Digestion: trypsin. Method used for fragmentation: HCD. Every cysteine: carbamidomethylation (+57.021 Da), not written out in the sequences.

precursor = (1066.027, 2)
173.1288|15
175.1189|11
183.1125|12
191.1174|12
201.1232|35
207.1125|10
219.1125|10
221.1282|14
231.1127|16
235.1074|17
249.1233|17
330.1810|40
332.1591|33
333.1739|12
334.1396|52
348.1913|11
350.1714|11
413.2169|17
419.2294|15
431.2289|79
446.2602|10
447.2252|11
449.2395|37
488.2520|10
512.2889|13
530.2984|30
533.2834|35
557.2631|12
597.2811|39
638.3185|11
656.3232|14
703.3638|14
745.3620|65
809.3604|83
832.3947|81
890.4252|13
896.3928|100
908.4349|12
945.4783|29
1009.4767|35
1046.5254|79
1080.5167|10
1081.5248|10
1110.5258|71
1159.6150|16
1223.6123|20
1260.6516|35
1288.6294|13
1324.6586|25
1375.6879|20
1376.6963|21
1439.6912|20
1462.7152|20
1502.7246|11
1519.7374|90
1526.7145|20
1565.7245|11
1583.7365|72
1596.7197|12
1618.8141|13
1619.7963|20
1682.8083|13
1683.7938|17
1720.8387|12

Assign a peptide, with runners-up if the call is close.
VTFTVGSDTITLSPDFQM[Oxidation]R (prob. 99%)

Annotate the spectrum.
a2 (173.1288); y1 (175.1189); b2-18 (183.1125); b2 (201.1232); internal-TF-28 (221.1282); internal-TF-18 (231.1127); internal-TF (249.1233); b3-18 (330.1810); internal-TFT-18 (332.1591); b3 (348.1913); internal-TFT (350.1714); b4-18 (431.2289); b4 (449.2395); b5-18 (530.2984); y4-64 (533.2834); y4 (597.2811); y6-64 (745.3620); y6 (809.3604); y7-64 (832.3947); b9-18 (890.4252); y7 (896.3928); b9 (908.4349); y8-64 (945.4783); y8 (1009.4767); y9-64 (1046.5254); y9 (1110.5258); y10-64 (1159.6150); y10 (1223.6123); y11-64 (1260.6516); y11 (1324.6586); y12-64 (1375.6879); y12-64 13C (1376.6963); y12 (1439.6912); y13-64 (1462.7152); y14-64 (1519.7374); y13 (1526.7145); y14-18 (1565.7245); y14 (1583.7365); y15-64 (1618.8141); y15 (1682.8083)

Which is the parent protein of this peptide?
Cell wall surface anchor family protein (B9G79_04875, A0A1Z3N669, Bdellovibrio bacteriovorus), residues 142 to 160.

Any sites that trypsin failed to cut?
No site was missed.

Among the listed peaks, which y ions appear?
y1, y4, y6, y7, y8, y9, y10, y11, y12, y13, y14 and y15.